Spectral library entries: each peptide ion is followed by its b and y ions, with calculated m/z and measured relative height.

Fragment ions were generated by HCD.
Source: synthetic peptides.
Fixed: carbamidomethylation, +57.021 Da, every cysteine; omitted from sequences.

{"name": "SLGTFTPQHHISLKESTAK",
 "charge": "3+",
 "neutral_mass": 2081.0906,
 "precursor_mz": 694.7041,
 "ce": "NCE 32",
 "x": [147.113,201.123,218.150,258.145,319.198,359.193,406.230,535.272,557.317,625.846,663.367,704.361,738.402,776.451,788.926,862.460,863.483,912.984,932.981,941.495,976.567,1113.626,1250.685,1475.797],
 "relInt": [6.9,38.3,2.3,13.9,1.4,7.8,8.7,6.4,2.3,11.2,5.8,2.8,78.8,5.1,40.7,33.8,28.6,17.7,24.7,100.0,11.6,11.2,5.6,2.5],
 "ann": ["y1","b2","y2","b3","y3","b4","y4","y5","y10(2+)","y11(2+)","y6","b7","y13(2+)","y7","y14(2+)","y15(2+)","y8","y16(2+)","b17(2+)","y17(2+)","y9","y10","y11","y13"]}

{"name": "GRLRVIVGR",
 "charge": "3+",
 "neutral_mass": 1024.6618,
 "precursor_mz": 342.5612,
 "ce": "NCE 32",
 "x": [166.108,175.119,214.130,222.650,232.140,242.161,291.695,327.214,331.209,348.237,350.235,397.772,406.777,426.282,444.293,483.315,543.361,582.383,695.468],
 "relInt": [2.4,25.8,14.5,1.4,37.5,33.4,4.9,6.1,100.0,12.4,9.0,7.5,61.7,11.3,45.0,3.2,25.2,1.2,1.2],
 "ann": ["y3(2+)","y1","b2","y4(2+)","y2","b4(2+)","b5(2+)","b3","y3","b6(2+)","y6(2+)","b7(2+)","y7(2+)","b8(2+)","y4","b4","y5","b5","b6"]}

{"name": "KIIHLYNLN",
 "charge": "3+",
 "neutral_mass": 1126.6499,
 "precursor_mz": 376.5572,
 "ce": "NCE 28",
 "x": [133.061,242.186,246.145,246.668,303.210,355.270,384.742,441.763,492.329,605.413,768.477,882.520],
 "relInt": [100.0,4.4,4.6,5.2,8.6,4.0,22.2,53.5,38.1,32.8,13.5,25.0],
 "ann": ["y1","b2","y2","b4(2+)","b5(2+)","b3","b6(2+)","b7(2+)","b4","b5","b6","b7"]}

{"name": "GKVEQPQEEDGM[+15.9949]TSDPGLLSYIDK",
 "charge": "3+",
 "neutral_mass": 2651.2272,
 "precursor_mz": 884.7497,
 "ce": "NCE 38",
 "x": [147.113,186.124,262.140,285.192,375.224,414.235,503.284,538.287,542.293,625.319,639.346,728.355,738.403,767.405,851.487,896.447,908.509,1005.562,1025.490,1120.589,1140.517,1197.538,1207.620,1308.668],
 "relInt": [34.2,50.3,100.0,30.1,48.4,25.1,22.9,47.7,42.7,77.9,7.0,5.3,46.0,10.9,14.1,6.4,27.0,95.7,5.7,7.4,5.9,9.6,8.4,5.1],
 "ann": ["y1","b2","y2","b3","y3","b4","y9(2+)","y4","b5","y5","b6","y13(2+)","y6","b7","y7","b8","y8","y9","b9","y10","b10","b11","y11","y12"]}

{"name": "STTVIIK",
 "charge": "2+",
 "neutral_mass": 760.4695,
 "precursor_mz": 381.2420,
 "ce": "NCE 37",
 "x": [147.113,189.087,236.678,260.197,290.135,373.281,389.203,472.349,573.397,674.445],
 "relInt": [100.0,23.1,0.6,93.8,2.4,42.6,0.8,20.2,20.7,2.6],
 "ann": ["y1","b2","y4(2+)","y2","b3","y3","b4","y4","y5","y6"]}